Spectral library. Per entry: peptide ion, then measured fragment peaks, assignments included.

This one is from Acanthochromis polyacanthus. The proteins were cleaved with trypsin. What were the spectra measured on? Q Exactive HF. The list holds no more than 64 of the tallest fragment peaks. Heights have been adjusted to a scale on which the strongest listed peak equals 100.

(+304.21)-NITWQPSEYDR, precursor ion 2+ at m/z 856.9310
(175.119, 100) = y1
(419.253, 99) = b1
(201.183, 71)
(1408.651, 58)
(766.336, 49) = y6
(219.194, 38)
(1181.520, 37) = y9
(532.338, 30) = b2
(143.100, 26)
(145.110, 25)
(147.108, 24)
(947.526, 24) = b5
(504.344, 23) = a2
(205.190, 21)
(1080.474, 20) = y8
(305.210, 19) = cleaved tag
(1294.611, 19) = y10
(453.209, 18) = y3
(161.111, 18)
(633.387, 16) = b3
(149.116, 15)
(420.250, 14)
(141.103, 14)
(139.087, 14)
(749.311, 14) = y6-NH3
(615.373, 13) = b3-H2O
(163.098, 13)
(160.088, 13)
(223.201, 13)
(136.076, 12) = Y immonium
(819.459, 12) = b4
(894.397, 12) = y7
(203.184, 11)
(165.118, 11)
(451.317, 10)
(1391.635, 9)
(877.370, 9) = y7-NH3
(166.102, 9)
(1407.695, 8)
(162.095, 8)
(589.360, 8)
(1494.681, 8)
(1572.747, 8)
(221.194, 8)
(391.258, 7) = a1
(112.087, 7) = R-NH3 immonium
(1568.750, 7)
(157.097, 6)
(1392.614, 6)
(158.093, 6) = y1-NH3
(592.224, 6) = internal PSEYD
(322.238, 6)
(265.118, 5)
(163.112, 5)
(848.915, 5)
(159.104, 5)
(101.088, 5)
(141.093, 5)
(418.250, 5)
(376.248, 5)
(273.120, 5) = y2-NH3
(1565.752, 5)
(296.124, 5)
(436.184, 5) = y3-NH3
Estimated confidence: 0.99

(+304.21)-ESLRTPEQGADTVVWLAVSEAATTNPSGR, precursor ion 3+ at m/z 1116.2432
(1090.512, 100) = y11
(1260.620, 83) = y13
(1189.580, 61) = y12
(874.440, 49) = y9
(894.474, 48) = b14++
(159.092, 38) = W immonium
(1373.701, 36) = y14
(1003.478, 35) = y10
(844.948, 34) = b13++
(803.399, 32) = y8
(416.225, 32) = y4
(732.363, 31) = y7
(795.411, 27) = b12++
(1559.789, 25) = y15
(434.253, 22) = b1
(987.517, 19) = b15++
(1560.764, 19)
(631.314, 19) = y6
(530.268, 17) = y5
(744.880, 17) = b11++
(1658.846, 16) = y16
(1044.051, 15) = b16++
(201.182, 15)
(205.190, 13)
(219.193, 12)
(399.197, 12) = y4-NH3
(175.119, 12) = y1
(286.154, 11) = internal VW
(786.397, 11) = b12-H2O++
(300.170, 11) = internal WL
(835.927, 11) = b13-H2O++
(371.207, 10) = internal WLA
(305.209, 9)
(1080.074, 9)
(272.176, 6) = internal WL-CO
(845.936, 6)
(1488.745, 6) = b11
(1079.562, 5) = b17++
(1787.947, 5) = b14
(145.109, 5)
(513.246, 5) = y5-NH3
(141.102, 4)
(139.087, 4)
(130.065, 4)
(149.116, 4)
(143.100, 4)
(161.111, 4)
(773.899, 4)
(1688.846, 4)
(1356.674, 4) = y14-NH3
(255.149, 4)
(773.394, 4)
(213.373, 4)
(831.450, 4)
(1072.498, 4) = y11-H2O
(715.344, 4) = y7-NH3
(1243.594, 4) = y13-NH3
(288.121, 4) = internal ADT
(1245.673, 4) = b8
(1522.782, 4)
(966.004, 4)
(1759.933, 4)
(965.523, 4)
(213.354, 4)
Estimated confidence: 0.99

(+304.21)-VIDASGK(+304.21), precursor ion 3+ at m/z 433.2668
(404.278, 100) = b1
(362.232, 92)
(414.866, 78)
(405.275, 74)
(163.097, 69)
(508.337, 65) = y2
(166.102, 62)
(305.209, 62) = cleaved tag
(160.088, 61)
(632.389, 55) = b3
(451.315, 50) = y1
(201.183, 45)
(158.080, 39)
(219.194, 38)
(162.094, 35)
(595.368, 31) = y3
(143.100, 28)
(161.110, 27)
(139.087, 23)
(229.118, 22)
(110.072, 22)
(147.109, 22)
(159.104, 21)
(322.238, 21)
(145.110, 20)
(153.109, 19)
(149.117, 19)
(205.190, 18)
(165.117, 16)
(141.092, 16)
(203.184, 15)
(334.200, 15)
(163.111, 15)
(159.075, 14)
(517.363, 14) = b2
(157.098, 14)
(223.201, 13)
(323.220, 13)
(175.120, 13)
(221.194, 10)
(376.236, 10)
(210.950, 9)
(376.282, 8) = a1
(177.116, 8)
(703.427, 8) = b4
(320.227, 8)
(507.324, 7)
(145.061, 7)
(781.434, 7) = y5
(141.102, 7)
(187.070, 6)
(534.283, 6)
(666.400, 6) = y4
(101.071, 6)
(351.184, 6)
(532.333, 6)
(406.268, 6)
(403.274, 6)
(293.151, 5)
(187.089, 5)
(208.952, 5)
(136.075, 5)
(145.099, 5)
(388.279, 5)
Estimated confidence: 0.99

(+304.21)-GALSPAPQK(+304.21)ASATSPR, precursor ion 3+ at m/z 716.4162
(201.183, 100)
(219.194, 63)
(433.268, 62) = b2
(163.098, 58)
(205.190, 52)
(633.386, 51) = b4
(160.088, 48)
(546.352, 46) = b3
(689.358, 41) = y7
(362.231, 41) = b1
(801.473, 40) = b6
(145.110, 36)
(143.100, 33)
(223.201, 33)
(615.373, 31) = b4-H2O
(618.320, 30) = y6
(305.210, 27) = cleaved tag
(161.110, 27)
(149.116, 27)
(162.095, 27)
(147.108, 27)
(139.086, 26)
(166.102, 25)
(272.172, 24) = y2
(138.055, 24)
(175.119, 22) = y1
(255.145, 21) = y2-NH3
(141.103, 21)
(1346.770, 20) = y10
(405.276, 19) = a2
(157.097, 19)
(203.183, 18)
(518.357, 14) = a3
(922.021, 13)
(165.117, 13)
(221.194, 12)
(673.887, 12) = y10++
(359.204, 12) = y3
(126.055, 12)
(460.250, 12) = y4
(1514.849, 11) = y12
(159.104, 11)
(757.928, 11) = y12++
(226.118, 11)
(531.289, 10) = y5
(1210.651, 9)
(204.086, 9)
(323.223, 9)
(158.081, 9)
(1538.818, 9)
(451.315, 8)
(1128.582, 8)
(168.065, 8)
(141.093, 8)
(169.096, 8)
(186.076, 8)
(1297.667, 8)
(1121.639, 7) = y8
(1539.798, 7)
(163.111, 7)
(110.071, 6)
(112.087, 4) = R-NH3 immonium
(773.475, 4) = a6
(185.091, 4)
Estimated confidence: 0.99

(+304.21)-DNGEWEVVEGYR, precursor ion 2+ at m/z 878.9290
(201.183, 100)
(219.193, 60)
(420.237, 56) = b1
(175.119, 49) = y1
(395.203, 32) = y3
(1452.617, 30)
(143.100, 29)
(205.191, 28)
(145.110, 27)
(147.108, 26)
(305.211, 24) = cleaved tag
(1337.611, 22) = y11
(149.117, 22)
(451.316, 22)
(161.110, 21)
(141.103, 20)
(139.087, 19)
(418.295, 19)
(253.080, 19)
(203.184, 18)
(136.076, 18) = Y immonium
(163.098, 17)
(223.201, 16)
(720.345, 15) = b4
(1037.502, 15) = y8
(160.088, 15)
(1035.472, 14) = b6
(165.118, 12)
(404.276, 12)
(162.095, 12)
(722.377, 11) = y6
(158.092, 10) = y1-NH3
(159.104, 10)
(221.193, 10)
(534.280, 9) = b2
(166.102, 9)
(547.336, 9)
(157.097, 9)
(623.315, 9) = y5
(1223.572, 8) = y10
(141.093, 8)
(1036.463, 8)
(1134.528, 8) = b7
(434.254, 8)
(851.432, 8) = y7
(255.086, 7)
(488.247, 7)
(524.247, 7) = y4
(229.118, 7)
(322.237, 7)
(362.232, 6)
(906.423, 6) = b5
(101.088, 6)
(433.270, 6)
(406.260, 6)
(1616.774, 6)
(1212.595, 5)
(110.071, 5)
(257.093, 5)
(145.100, 5)
(159.092, 4) = W immonium
(1362.640, 3) = b9
(112.087, 3) = R-NH3 immonium
(188.110, 3)
Estimated confidence: 0.99